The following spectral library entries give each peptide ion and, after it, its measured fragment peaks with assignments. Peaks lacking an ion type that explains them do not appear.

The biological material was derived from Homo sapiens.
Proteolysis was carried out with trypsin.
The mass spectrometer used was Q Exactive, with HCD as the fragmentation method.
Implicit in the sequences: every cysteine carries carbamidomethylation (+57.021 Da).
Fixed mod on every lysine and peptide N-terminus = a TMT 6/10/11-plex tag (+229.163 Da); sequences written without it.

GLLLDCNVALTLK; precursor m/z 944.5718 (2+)
215.139 / 3% [internal LT];
230.170 / 100% [whole tag];
259.197 / 4% [a1];
275.081 / 3% [internal CN];
287.192 / 36% [b1];
372.281 / 33% [a2];
376.276 / 78% [y1];
400.276 / 67% [b2];
485.365 / 16% [a3];
489.361 / 32% [y2];
513.360 / 75% [b3];
590.408 / 46% [y3];
598.447 / 6% [a4];
626.445 / 37% [b4];
703.492 / 34% [y4];
741.472 / 81% [b5];
774.529 / 33% [y5];
873.506 / 9% [a6];
873.599 / 11% [y6];
901.502 / 13% [b6];
935.565 / 6% [p-H2O++];
936.060 / 9% [p-NH3++];
987.548 / 9% [a7];
987.641 / 6% [y7];
1015.546 / 52% [b7];
1086.615 / 16% [a8];
1114.615 / 28% [b8];
1147.674 / 22% [y8];
1157.656 / 3% [a9];
1185.652 / 44% [b9];
1262.700 / 14% [y9];
1270.742 / 2% [a10];
1298.735 / 16% [b10];
1375.779 / 10% [y10];
1381.774 / 8% [b11-H2O];
1399.771 / 4% [b11];
1488.867 / 10% [y11];
1494.851 / 5% [b12-H2O]
Conf.: secure, 99%

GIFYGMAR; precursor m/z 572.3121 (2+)
120.081 / 36% [immonium F];
136.076 / 32% [immonium Y];
158.092 / 22% [y1-NH3];
175.119 / 65% [y1];
229.129 / 14% [y2-NH3];
230.170 / 100% [whole tag];
246.155 / 5% [y2];
259.196 / 6% [a1];
287.191 / 26% [b1];
368.160 / 8% [internal FYG];
372.281 / 21% [a2];
400.275 / 28% [b2];
417.189 / 5% [y4-NH3];
434.217 / 5% [y4];
519.349 / 8% [a3];
547.345 / 44% [b3];
580.255 / 5% [y5-NH3];
597.280 / 7% [y5];
682.409 / 5% [a4];
710.409 / 17% [b4];
744.349 / 13% [y6];
767.428 / 60% [b5];
857.432 / 6% [y7];
870.473 / 12% [a6];
898.469 / 20% [b6]
Conf.: secure, 99%

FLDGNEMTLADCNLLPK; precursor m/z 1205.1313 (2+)
120.081 / 2% [immonium F];
230.170 / 46% [whole tag];
276.064 / 2% [internal DC];
349.245 / 8% [a1];
376.276 / 19% [y1];
377.239 / 11% [b1];
390.108 / 2% [internal DCN];
473.329 / 100% [y2];
490.323 / 7% [b2];
586.413 / 8% [y3];
605.350 / 37% [b3];
699.495 / 3% [y4];
748.423 / 3% [a5];
776.415 / 8% [b5];
877.462 / 3% [a6];
905.457 / 18% [b6];
1036.495 / 13% [b7];
1119.534 / 8% [b8-H2O];
1137.547 / 10% [b8];
1250.620 / 8% [b9];
1321.667 / 4% [b10];
1436.697 / 8% [b11];
1710.777 / 7% [b13]
Conf.: secure, 99%

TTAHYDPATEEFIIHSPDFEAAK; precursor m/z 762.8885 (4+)
120.081 / 13% [immonium F];
136.076 / 22% [immonium Y];
169.097 / 8% [internal PA];
185.092 / 6% [internal SP];
213.087 / 11% [internal DP];
225.099 / 12% [internal HS];
230.171 / 32% [whole tag];
231.098 / 5% [internal TE];
251.150 / 8% [internal IH];
252.135 / 6% [internal PAT-H2O];
270.145 / 7% [internal PAT];
277.119 / 6% [internal EF];
320.685 / 36% [b4++];
331.218 / 6% [b1];
338.182 / 6% [internal IHS];
360.140 / 6% [internal TEE];
376.276 / 41% [y1];
399.188 / 7% [internal PATE];
402.217 / 7% [b5++];
406.161 / 4% [internal EEF];
416.157 / 5% [internal HYD];
432.266 / 19% [b2];
447.313 / 23% [y2];
459.730 / 100% [b6++];
475.308 / 13% [a3];
485.292 / 6% [b3-H2O];
489.199 / 5% [internal PDFE];
503.304 / 87% [b3];
507.208 / 5% [internal TEEF];
508.255 / 9% [b7++];
518.350 / 27% [y3];
528.230 / 12% [internal PATEE];
543.777 / 12% [b8++];
585.295 / 9% [b9-H2O++];
594.299 / 4% [b9++];
606.814 / 7% [y9-H2O++];
612.368 / 11% [a4];
640.362 / 32% [b4];
647.394 / 12% [y4];
649.815 / 7% [b10-H2O++];
658.821 / 10% [b10++];
675.298 / 14% [internal PATEEF];
714.338 / 6% [b11-H2O++];
723.341 / 42% [b11++];
794.460 / 26% [y5];
796.871 / 12% [b12++];
803.424 / 7% [b5];
909.487 / 7% [y6];
918.452 / 44% [b6];
1006.541 / 58% [y7];
1093.573 / 35% [y8];
1230.635 / 15% [y9];
1343.723 / 5% [y10]
Conf.: secure, 99%

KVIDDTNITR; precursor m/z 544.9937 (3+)
158.092 / 10% [y1-NH3];
175.119 / 40% [y1];
230.170 / 100% [whole tag];
259.140 / 10% [y2-NH3];
276.166 / 6% [y2];
294.217 / 20% [b1++];
343.751 / 15% [b2++];
400.296 / 7% [b3++];
457.807 / 29% [b4++];
515.321 / 37% [b5++];
539.322 / 7% [p-NH3+++];
565.845 / 15% [b6++];
604.341 / 30% [y5];
622.865 / 30% [b7++];
719.367 / 23% [y6];
834.397 / 10% [y7];
947.481 / 7% [y8];
1046.551 / 7% [y9];
1047.552 / 7% [y9 M+1]
Conf.: secure, 99%

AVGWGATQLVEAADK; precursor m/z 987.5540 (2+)
159.092 / 3% [immonium W];
230.170 / 100% [whole tag];
273.212 / 20% [a1];
301.208 / 52% [b1];
372.281 / 15% [a2];
376.276 / 78% [y1];
400.276 / 29% [b2];
457.298 / 34% [b3];
491.303 / 16% [y2];
562.342 / 18% [y3];
615.381 / 17% [a4];
633.377 / 27% [y4];
643.376 / 15% [b4];
700.395 / 22% [b5];
762.421 / 19% [y5];
771.438 / 15% [b6];
861.489 / 13% [y6];
872.482 / 9% [b7];
972.542 / 5% [a8];
974.572 / 12% [y7];
978.541 / 4% [p-H2O++];
1000.539 / 19% [b8];
1085.613 / 4% [y8-NH3];
1102.625 / 4% [y8];
1113.624 / 16% [b9];
1203.683 / 10% [y9];
1212.698 / 9% [b10];
1331.740 / 12% [y11];
1341.741 / 12% [b11];
1412.773 / 9% [b12];
1574.832 / 9% [y13];
1598.839 / 7% [b14]
Conf.: secure, 99%